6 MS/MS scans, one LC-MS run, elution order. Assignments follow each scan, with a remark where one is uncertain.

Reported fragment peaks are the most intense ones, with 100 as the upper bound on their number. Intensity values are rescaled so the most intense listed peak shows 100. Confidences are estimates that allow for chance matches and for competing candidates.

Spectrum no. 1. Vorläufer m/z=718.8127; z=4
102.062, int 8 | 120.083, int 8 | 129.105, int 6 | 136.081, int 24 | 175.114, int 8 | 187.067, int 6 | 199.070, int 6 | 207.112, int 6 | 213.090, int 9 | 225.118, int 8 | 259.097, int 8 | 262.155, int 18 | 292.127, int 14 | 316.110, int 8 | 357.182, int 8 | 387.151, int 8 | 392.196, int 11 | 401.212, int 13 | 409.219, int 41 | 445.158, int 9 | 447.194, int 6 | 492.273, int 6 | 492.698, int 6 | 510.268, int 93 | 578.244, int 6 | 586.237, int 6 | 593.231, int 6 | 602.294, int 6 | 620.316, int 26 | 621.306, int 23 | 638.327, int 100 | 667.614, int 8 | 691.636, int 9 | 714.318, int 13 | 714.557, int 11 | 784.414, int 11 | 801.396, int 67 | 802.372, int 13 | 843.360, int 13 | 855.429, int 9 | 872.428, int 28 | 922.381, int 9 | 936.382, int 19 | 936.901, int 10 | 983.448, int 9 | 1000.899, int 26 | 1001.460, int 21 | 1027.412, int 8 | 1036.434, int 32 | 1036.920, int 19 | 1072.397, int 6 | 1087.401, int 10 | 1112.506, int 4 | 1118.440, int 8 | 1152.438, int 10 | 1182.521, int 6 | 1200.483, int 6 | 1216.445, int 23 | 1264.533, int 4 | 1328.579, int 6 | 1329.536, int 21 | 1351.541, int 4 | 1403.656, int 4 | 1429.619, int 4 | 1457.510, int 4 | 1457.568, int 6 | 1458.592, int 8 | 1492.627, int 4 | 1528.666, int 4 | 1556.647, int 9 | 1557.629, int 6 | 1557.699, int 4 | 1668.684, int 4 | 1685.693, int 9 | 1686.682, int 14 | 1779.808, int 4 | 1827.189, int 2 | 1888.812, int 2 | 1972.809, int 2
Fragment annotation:
262.155	y(2) +SR
409.219	y(3) +F
510.268	y(4) +T
638.327	y(5) +Q
801.396	y(6) +Y
872.428	y(7) +A
1001.460	y(8) +E
1087.401	b(6)
1216.445	b(7) +E
1329.536	b(8) +L
1457.568	b(9) +Q
1556.647	b(10) +V
1685.693	b(11) +E
843.360	b(11)(2+)
936.382	b(13)(2+) +GE
1000.899	b(14)(2+) +E
1036.434	b(15)(2+) +A
392.196	y(3)-17
620.316	y(5)-18
621.306	y(5)-17
983.448	y(8)-18
1112.506	y(9)-18
199.070	b(2)-64
1668.684	b(11)-17
1027.412	b(15)-18(2+)
1528.666	a(10)
714.318	precursor-18(4+)
714.557	precursor-17(4+)
292.127	int YQ
387.151	int GEEA
445.158	int EGEE
120.083	immonium F
Candidates:
  M[Oxidation]DRC[Glutathione]FLELQVEGEEAYQTFSR [good]
Intensity explained: 67%; Bond coverage: 13 of 20; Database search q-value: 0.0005; Measured neutral mass: 2871.222 Da; Residues the ladder does not order: M1-L6, G12-E13, S20-R21

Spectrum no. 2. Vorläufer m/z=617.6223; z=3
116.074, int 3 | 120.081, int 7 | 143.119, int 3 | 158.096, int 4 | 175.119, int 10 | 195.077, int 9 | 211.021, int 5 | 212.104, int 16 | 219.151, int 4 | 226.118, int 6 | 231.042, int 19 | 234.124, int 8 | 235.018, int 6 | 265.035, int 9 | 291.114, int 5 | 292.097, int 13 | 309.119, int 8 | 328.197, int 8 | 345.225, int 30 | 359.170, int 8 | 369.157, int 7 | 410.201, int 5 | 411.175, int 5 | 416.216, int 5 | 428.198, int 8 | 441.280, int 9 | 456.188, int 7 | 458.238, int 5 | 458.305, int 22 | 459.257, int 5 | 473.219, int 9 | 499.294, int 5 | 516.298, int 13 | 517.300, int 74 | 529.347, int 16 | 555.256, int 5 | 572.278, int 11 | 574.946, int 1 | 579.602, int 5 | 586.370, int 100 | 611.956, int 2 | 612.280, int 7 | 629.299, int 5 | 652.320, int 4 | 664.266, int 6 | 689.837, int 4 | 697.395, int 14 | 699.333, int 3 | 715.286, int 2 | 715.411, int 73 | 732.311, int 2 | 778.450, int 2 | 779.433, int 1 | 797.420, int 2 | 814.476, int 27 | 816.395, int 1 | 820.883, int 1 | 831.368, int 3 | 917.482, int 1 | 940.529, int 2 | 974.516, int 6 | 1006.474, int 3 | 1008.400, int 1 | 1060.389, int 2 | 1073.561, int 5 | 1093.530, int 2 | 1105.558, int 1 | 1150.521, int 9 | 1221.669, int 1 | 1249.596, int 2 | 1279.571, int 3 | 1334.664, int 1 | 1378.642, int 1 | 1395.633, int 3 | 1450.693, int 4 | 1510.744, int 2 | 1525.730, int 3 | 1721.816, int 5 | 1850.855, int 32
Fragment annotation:
175.119	y(1) +R
345.225	y(3) +GI
458.305	y(4) +L
529.347	y(5) +A
586.370	y(6) +G
715.411	y(7) +E
814.476	y(8) +V
1279.571	y(10) +GC[Glutathione]
1378.642	y(11) +V
689.837	y(11)(2+)
1525.730	y(12) +F
212.104	b(2) +NP
473.219	b(4) +NF
572.278	b(5) +V
629.299	b(6) +G
328.197	y(3)-17
441.280	y(4)-17
697.395	y(7)-18
195.077	b(2)-17
309.119	b(3)-17
456.188	b(4)-17
555.256	b(5)-17
612.280	b(6)-17
611.956	precursor-17(3+)
1850.855	precursor
359.170	int PNF
458.238	int PNFV
120.081	immonium F
Candidates:
  NPNFVGC[Glutathione]VEGALGIR [good]
Intensity explained: 60%; Bond coverage: 12 of 14; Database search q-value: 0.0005; Measured neutral mass: 1849.845 Da; Residues the ladder does not order: N1-P2, G13-I14

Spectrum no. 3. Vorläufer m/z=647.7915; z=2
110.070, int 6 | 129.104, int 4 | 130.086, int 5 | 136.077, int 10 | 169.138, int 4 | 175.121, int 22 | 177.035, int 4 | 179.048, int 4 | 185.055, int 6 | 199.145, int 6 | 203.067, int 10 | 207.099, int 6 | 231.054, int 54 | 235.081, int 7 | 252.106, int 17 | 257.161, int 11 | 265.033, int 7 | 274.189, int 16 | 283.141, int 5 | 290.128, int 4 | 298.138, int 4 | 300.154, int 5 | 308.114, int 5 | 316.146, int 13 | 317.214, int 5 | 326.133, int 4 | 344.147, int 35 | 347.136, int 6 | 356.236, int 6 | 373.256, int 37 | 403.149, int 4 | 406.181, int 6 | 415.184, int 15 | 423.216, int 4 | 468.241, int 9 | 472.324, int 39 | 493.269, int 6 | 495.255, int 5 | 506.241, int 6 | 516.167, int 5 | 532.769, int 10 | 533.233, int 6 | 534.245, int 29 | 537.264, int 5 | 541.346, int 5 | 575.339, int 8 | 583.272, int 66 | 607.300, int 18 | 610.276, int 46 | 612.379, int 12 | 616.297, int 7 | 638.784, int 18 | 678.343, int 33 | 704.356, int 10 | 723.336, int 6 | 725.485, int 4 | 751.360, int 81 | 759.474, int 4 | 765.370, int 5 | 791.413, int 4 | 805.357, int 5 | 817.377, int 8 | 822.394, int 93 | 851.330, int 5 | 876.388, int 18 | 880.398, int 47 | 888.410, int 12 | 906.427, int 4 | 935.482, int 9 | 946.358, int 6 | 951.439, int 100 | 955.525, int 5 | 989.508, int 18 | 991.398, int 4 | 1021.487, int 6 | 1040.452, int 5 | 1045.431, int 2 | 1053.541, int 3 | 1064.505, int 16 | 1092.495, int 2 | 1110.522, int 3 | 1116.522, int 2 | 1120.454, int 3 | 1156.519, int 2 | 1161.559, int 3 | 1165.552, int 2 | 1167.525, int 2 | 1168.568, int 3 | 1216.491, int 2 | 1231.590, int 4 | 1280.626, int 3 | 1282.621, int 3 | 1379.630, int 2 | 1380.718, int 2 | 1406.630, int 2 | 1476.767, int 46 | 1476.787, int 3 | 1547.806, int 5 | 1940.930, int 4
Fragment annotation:
175.121	y(1) +R
274.189	y(2) +V
373.256	y(3) +V
472.324	y(4) +V
880.398	y(5) +C[Glutathione]
951.439	y(6) +A
1064.505	y(7) +I
532.769	y(7)(2+)
344.147	b(3) +DDI
415.184	b(4) +A
1120.454	b(8)
257.161	y(2)-17
356.236	y(3)-17
1161.559	y(8)-18
326.133	b(3)-18
203.067	a(2)
316.146	a(3)
638.784	precursor-18(2+)
300.154	int DIA
Candidates:
  DDIAC[Glutathione]VVVR [tentative]
  DDLAC[Glutathione]VVVR [tentative]
Leucine and isoleucine cannot be told apart here.
Measured neutral mass: 1293.568 Da

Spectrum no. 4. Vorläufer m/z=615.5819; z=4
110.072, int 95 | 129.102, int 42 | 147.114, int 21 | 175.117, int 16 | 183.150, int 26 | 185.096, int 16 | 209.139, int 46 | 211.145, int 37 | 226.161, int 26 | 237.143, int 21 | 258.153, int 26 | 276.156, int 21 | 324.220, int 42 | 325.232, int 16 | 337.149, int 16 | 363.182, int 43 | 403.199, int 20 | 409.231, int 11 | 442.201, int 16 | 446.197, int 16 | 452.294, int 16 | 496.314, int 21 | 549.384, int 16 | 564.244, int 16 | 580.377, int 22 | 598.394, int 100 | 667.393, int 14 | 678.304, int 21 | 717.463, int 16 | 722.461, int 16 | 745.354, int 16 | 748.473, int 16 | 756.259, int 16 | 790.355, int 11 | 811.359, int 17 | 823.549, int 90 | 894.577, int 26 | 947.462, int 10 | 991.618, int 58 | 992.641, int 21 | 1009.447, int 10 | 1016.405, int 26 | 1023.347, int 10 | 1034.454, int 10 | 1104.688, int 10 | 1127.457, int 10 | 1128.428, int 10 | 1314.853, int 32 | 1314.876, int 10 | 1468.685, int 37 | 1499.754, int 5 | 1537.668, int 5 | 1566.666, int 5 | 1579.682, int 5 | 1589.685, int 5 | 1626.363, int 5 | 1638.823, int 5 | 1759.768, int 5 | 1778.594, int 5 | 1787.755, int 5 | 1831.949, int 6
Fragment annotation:
147.114	y(1) +K
598.394	y(5)
823.549	y(7) +PK
894.577	y(8) +A
991.618	y(9) +P
496.314	y(9)(2+)
1314.853	y(12) +PLL
722.461	y(13)(2+) +E
1016.405	b(9)
678.304	b(12)(2+) +EPL
1468.685	b(13) +L
129.102	y(1)-18
363.182	b(4)-98
756.259	b(7)-18
790.355	b(8)-98
1127.457	b(10)-18
1128.428	b(10)-17
209.139	a(2)
183.150	int PL-28
211.145	int PL
110.072	immonium H
Candidates:
  HVGS[Phospho]PSENKEPLLPAPKPILQK [good]
  HVGSPS[Phospho]ENKEPLLPAPKPILQK [speculative]
Localization is not certain.
Intensity explained: 59%; Bond coverage: 8 of 21; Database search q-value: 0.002; Measured neutral mass: 2458.298 Da; Residues the ladder does not order: H1-K9, P11-L12, P16-K17, P18-Q21

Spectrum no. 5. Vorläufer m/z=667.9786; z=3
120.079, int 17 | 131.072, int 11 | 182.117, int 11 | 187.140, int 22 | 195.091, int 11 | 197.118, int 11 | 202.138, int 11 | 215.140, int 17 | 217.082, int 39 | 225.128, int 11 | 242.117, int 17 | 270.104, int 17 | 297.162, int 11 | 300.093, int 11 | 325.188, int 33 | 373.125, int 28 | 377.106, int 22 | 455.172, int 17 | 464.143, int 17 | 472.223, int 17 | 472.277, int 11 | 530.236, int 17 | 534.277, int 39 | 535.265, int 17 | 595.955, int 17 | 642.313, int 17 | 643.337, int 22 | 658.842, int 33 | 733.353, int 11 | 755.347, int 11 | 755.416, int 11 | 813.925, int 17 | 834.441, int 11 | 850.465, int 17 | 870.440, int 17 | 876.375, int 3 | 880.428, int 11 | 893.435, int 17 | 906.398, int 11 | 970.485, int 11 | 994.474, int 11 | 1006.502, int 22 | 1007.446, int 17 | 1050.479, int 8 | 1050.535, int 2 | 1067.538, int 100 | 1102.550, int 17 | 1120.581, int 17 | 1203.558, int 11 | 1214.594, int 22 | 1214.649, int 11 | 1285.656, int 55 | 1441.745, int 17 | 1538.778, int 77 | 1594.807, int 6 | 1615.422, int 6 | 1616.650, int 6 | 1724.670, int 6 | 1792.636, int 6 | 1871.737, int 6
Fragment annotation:
642.313	y(5)
970.485	y(8) +TNL
1067.538	y(9) +P
534.277	y(9)(2+)
1214.594	y(10) +F
1285.656	y(11) +A
643.337	y(11)(2+)
1441.745	y(13) +GV
1538.778	y(14) +P
893.435	y(16)(2+) +C[Carbamidomethyl]S
595.955	y(16)(3+)
217.082	b(2) +TD
377.106	b(3) +C[Carbamidomethyl]
464.143	b(4) +S
1050.535	y(9)-17
325.188	int PGVA
120.079	immonium F
Candidates:
  TDC[Carbamidomethyl]SPGVAFPTNLLGHC[Carbamidomethyl]R [firm]
Intensity explained: 48%; Bond coverage: 9 of 17; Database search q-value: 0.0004; Measured neutral mass: 2000.914 Da; Residues the ladder does not order: T1-D2, G6-V7, T11-L13, L14-R18

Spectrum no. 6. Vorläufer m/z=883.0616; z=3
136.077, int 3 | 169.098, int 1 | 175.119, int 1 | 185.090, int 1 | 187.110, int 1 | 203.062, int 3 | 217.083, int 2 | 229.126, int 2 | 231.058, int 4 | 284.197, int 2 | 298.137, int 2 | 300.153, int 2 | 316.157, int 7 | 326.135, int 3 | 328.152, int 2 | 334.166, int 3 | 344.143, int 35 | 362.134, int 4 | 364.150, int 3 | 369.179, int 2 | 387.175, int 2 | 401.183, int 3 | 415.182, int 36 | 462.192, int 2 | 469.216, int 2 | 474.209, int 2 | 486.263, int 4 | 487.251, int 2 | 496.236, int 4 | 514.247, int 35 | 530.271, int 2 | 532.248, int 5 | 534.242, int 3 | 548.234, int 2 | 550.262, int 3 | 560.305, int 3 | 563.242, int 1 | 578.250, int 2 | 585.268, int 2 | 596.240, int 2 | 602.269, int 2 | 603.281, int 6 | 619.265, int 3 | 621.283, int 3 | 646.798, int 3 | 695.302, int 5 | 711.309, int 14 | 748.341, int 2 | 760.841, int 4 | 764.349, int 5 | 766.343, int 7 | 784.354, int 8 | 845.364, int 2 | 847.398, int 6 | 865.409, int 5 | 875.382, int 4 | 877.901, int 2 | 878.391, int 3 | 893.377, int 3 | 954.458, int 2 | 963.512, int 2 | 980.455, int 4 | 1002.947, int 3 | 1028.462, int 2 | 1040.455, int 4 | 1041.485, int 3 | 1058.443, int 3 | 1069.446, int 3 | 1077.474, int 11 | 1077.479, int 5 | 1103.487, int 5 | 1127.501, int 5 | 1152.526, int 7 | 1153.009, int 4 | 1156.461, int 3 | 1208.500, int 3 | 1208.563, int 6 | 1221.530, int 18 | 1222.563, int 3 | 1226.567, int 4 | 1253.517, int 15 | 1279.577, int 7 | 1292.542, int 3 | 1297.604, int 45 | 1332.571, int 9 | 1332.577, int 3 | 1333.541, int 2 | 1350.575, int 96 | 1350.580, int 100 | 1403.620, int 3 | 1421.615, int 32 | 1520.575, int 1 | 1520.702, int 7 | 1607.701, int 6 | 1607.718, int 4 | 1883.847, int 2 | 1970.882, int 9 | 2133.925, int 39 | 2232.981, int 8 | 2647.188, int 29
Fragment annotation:
175.119	y(1) +R
560.305	y(5)
1069.446	y(7) +TC[Glutathione]
1156.461	y(8) +S
1253.517	y(9) +P
1350.580	y(10) +P
1421.615	y(11) +A
711.309	y(11)(2+)
1520.702	y(12) +V
760.841	y(12)(2+)
1607.718	y(13) +S
877.901	y(14)(2+) +F
1883.847	y(15) +E
1970.882	y(16) +S
2133.925	y(17) +Y
2232.981	y(18) +V
1152.526	y(19)(2+) +A
231.058	b(2) +DD
344.143	b(3) +L
415.182	b(4) +A
514.247	b(5) +V
764.349	b(7) +YS
893.377	b(8) +E
1040.455	b(9) +F
1127.501	b(10) +S
1226.567	b(11) +V
1297.604	b(12) +A
229.126	y(2)-17
1332.571	y(10)-18
1333.541	y(10)-17
1403.620	y(11)-18
1058.443	y(17)-18(2+)
326.135	b(3)-18
496.236	b(5)-18
875.382	b(8)-18
1208.563	b(11)-18
1279.577	b(12)-18
169.098	int AP
185.090	int PS
187.110	int SV
217.083	int SE
284.197	int LAV
300.153	int DLA
364.150	int SEF
136.077	immonium Y
Candidates:
  DDLAVYSEFSVAPPSTC[Glutathione]TNVAR [good]
Intensity explained: 60%; Bond coverage: 16 of 21; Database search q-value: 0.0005; Measured neutral mass: 2646.163 Da; Residues the ladder does not order: T16-C17, T18-A21

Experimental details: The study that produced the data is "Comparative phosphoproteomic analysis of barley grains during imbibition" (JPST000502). The study asks how after-ripening, which reduces grain dormancy, changes phosphosignaling in barley embryos during water imbibition. Freshly harvested and after-ripened half-grains were imbibed for 0, 1, 3 and 10 h, and the phosphoproteomes of the dissected embryos were compared. Embryos from imbibed half-grains were extracted in 8 M urea, digested with Lys-C and trypsin, and SDB-XC desalted. Phosphopeptides were enriched by HAMMOC titania tips and analysed by LC-MS/MS on a TripleTOF 5600. Sample conditions: organism: Hordeum vulgare; strain: Golden Promise; material: embryo; extract: phosphopeptide enrichment (HAMMOC, titania). Enzymatic digestion was performed using trypsin. What were the spectra measured on? TripleTOF 5600.